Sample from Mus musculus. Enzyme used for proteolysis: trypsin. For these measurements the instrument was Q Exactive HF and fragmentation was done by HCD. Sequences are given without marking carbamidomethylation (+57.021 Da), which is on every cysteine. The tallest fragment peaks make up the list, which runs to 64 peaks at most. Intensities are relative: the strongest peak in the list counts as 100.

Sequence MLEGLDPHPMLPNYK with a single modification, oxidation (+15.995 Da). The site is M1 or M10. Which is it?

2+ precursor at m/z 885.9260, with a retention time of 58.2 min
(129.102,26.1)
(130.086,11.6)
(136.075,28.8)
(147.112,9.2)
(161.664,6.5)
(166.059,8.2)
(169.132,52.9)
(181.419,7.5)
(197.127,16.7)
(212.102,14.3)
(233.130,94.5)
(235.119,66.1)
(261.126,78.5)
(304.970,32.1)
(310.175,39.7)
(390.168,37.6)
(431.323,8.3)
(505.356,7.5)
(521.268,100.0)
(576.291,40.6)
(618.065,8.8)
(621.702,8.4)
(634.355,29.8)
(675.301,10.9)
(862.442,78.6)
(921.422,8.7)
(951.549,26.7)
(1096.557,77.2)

Compatible with b_2 at 261.126, y_7 at 862.442 and y_9 at 1096.557: M1. Not compatible: M10. Assigned site M1: M(ox)LEGLDPHPMLPNYK.

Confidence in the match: 99%
Fragment annotation:
- 129.102: y_1-H2O
- 130.086: y_1-NH3
- 136.075: imm(Y)
- 147.112: y_1
- 197.127: b_2-CH4SO
- 212.102: internal PN
- 233.130: a_2
- 235.119: internal PH
- 261.126: b_2
- 310.175: y_2
- 390.168: b_3
- 521.268: y_4
- 576.291: internal PHPML
- 634.355: y_5
- 675.301: b_6
- 862.442: y_7
- 1096.557: y_9